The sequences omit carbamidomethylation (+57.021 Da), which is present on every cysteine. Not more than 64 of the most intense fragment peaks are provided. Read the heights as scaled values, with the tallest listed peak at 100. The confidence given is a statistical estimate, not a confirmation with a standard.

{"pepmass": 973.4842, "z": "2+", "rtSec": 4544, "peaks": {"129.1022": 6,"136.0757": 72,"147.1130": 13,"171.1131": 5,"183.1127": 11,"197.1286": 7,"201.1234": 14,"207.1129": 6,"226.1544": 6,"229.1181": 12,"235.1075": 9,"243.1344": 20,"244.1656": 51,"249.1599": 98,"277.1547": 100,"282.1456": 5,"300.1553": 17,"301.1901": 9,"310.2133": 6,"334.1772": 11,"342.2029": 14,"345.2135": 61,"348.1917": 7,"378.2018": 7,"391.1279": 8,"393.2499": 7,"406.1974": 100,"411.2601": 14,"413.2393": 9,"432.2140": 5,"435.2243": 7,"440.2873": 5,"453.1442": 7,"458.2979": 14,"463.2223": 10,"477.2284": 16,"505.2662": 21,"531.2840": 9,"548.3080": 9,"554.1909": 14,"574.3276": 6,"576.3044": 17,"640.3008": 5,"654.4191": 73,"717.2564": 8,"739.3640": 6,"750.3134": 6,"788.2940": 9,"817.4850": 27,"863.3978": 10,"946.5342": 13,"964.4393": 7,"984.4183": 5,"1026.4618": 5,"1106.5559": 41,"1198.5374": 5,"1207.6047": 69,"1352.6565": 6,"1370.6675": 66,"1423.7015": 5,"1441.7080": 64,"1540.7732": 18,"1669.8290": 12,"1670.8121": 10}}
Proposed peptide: YLEVAYTCEYPVITPK
Match probability: 0.99
Mods: only the fixed ones
Elemental formula: C91H136N18O27S
Explained intensity: 89%
Bond coverage: 13 of 15
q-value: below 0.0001
Observed mass: 1944.954 Da
Residues whose order the peaks leave open: Y1-L2, P11-V12
What each peak is: b3 406.1974 | b2 277.1547 | a2 249.1599 | y6 654.4191 | imm(Y) 136.0757 | y10 1207.6047 | y11 1370.6675 | y12 1441.7080 | y3 345.2135 | y2 244.1656 | y9 1106.5559 | y7 817.4850 | b4 505.2662 | int LE 243.1344 | y13 1540.7732 | int EVA 300.1553 | b5 576.3044 | y4 458.2979 | int YTCE 554.1909 | int LEV 342.2029 | int PVIT 411.2601 | int EV-CO 201.1234 | y8 946.5342 | y1 147.1130 | y14 1669.8290 | int EV 229.1181 | int VAY 334.1772 | int EVAY 463.2223 | int LEVA 413.2393 | a5 548.3080 | int AY 235.1075 | int TCE 391.1279 | int CEY 453.1442 | a3 378.2018 | int PV 197.1286 | int VAYT 435.2243 | y2-H2O 226.1544 | y1-H2O 129.1022 | y11-H2O 1352.6565 | int PVI 310.2133 | b6 739.3640 | int AY-CO 207.1129 | y4-H2O 440.2873 | int EVA-H2O 282.1456 | y12-H2O 1423.7015 | int VA 171.1131

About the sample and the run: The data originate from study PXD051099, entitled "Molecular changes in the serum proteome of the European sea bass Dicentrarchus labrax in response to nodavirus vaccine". Species of origin: Dicentrarchus labrax. Recorded for this sample: material: blood serum. Protease used: trypsin. Which instrument? Orbitrap Exploris 480.